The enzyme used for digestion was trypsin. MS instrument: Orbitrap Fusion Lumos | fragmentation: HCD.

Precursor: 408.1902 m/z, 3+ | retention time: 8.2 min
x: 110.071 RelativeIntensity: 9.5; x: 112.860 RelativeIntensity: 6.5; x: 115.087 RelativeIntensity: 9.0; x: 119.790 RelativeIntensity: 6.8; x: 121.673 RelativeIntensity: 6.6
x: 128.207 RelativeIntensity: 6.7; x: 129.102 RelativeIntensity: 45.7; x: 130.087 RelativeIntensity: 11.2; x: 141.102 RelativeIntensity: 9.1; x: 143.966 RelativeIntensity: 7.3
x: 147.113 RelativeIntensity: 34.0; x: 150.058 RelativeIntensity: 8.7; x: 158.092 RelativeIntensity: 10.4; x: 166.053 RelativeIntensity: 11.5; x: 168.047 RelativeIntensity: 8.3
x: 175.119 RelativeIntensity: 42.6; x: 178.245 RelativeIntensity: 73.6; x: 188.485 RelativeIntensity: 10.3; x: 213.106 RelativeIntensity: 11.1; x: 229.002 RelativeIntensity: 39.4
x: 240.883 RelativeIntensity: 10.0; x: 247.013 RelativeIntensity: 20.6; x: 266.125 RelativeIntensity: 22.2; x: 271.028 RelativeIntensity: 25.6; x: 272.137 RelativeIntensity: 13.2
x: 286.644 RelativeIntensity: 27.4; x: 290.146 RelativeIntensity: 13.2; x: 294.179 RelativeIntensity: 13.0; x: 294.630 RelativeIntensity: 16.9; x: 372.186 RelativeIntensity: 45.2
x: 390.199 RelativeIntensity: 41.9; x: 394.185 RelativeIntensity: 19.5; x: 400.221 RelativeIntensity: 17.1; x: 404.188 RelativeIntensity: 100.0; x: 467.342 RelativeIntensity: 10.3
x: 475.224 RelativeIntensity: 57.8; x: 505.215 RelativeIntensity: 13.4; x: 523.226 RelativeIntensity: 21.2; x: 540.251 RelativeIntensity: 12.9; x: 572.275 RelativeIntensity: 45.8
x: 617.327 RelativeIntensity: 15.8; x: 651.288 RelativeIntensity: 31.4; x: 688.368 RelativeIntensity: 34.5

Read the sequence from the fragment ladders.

The precursor at m/z 408.1902, charge 3+, has a neutral mass of 1221.549 Da.

y series, reading in from the C-terminus, initial value water plus a proton (19.018):
y1 175.119: +156.101 = R
y2 290.146: +115.027 = D
y ion 404.188: +114.042 = a mass that would fit N, or G + G
y ion 475.224: +71.036 = A
y ion 572.275: +97.051 = P
What remains between the final y ion and the whole peptide (MH+)? 650.28 = a stretch of undetermined residues

Reading the b ions from the N-terminus, with a proton (1.007) as the start:
b ion 266.125: +265.118 = perhaps H + Q (order unknown)
b ion 394.185: +128.060 = Q
b ion 523.226: +129.041 = E
b ion 651.288: +128.062 = Q

Result: (265.118 Da)QEQPA(114.042 Da)DR, incomplete where a mass is shown.

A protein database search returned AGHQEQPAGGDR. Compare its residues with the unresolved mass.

265.118 Da is AGH, whose residues add up to 265.117.
114.042 Da is GG, whose residues add up to 114.043.
Peptide mass: 1221.549 Da (calculated).

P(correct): 0.99
Fragment ions:
175.119 → y1
290.146 → y2
404.188 → y4
475.224 → y5
572.275 → y6
286.644 → y6²⁺
266.125 → b3
394.185 → b4
523.226 → b5
651.288 → b6
158.092 → y1-NH3
272.137 → y2-H2O
505.215 → b5-H2O
110.071 → imm(H)